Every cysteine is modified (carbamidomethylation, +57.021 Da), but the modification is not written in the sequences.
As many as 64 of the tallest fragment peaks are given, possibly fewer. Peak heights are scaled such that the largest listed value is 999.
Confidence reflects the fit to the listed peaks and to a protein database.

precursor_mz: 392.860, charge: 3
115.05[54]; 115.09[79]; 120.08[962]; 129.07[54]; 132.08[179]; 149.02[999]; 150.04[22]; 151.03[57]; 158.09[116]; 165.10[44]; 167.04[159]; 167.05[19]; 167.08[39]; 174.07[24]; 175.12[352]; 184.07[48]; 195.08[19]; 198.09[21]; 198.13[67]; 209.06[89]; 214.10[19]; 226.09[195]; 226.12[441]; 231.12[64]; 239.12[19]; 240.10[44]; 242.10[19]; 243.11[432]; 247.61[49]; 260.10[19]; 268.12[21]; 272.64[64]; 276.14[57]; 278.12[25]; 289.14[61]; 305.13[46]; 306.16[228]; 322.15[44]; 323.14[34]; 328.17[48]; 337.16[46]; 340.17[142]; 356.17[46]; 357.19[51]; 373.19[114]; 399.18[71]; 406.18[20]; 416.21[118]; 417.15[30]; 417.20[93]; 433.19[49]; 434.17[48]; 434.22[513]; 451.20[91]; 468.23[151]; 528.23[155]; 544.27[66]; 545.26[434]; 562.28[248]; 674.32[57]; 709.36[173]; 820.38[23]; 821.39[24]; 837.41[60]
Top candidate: NQPQFQQMR, very strong, 99%
Modified residues: none | Explained intensity: 64% | Bonds covered: 7 of 8 | Protein match: UV excision repair protein RAD23 homolog B (RAD23B, P54727) | Residues: 281-289 | Observed mass: 1175.558 Da
Fragment ions:
ion	m/z
immonium F	120.08
y1-NH3	158.09
y1	175.12
int QP-CO	198.13
b2-NH3	226.09
int QP	226.12
b2	243.11
int QF	276.14
y2-NH3	289.14
y2	306.16
b3-H2O	322.15
b3-NH3	323.14
b3	340.17
int PQF	373.19
y3-H2O	416.21
y3-NH3	417.20
y3	434.22
b4-NH3	451.20
b4	468.23
y4-H2O	544.27
y4-NH3	545.26
y4	562.28
y5	709.36
y6-NH3	820.38
y6	837.41

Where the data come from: Species of origin: Homo sapiens. The protease used was trypsin. Fragment ions were generated by HCD.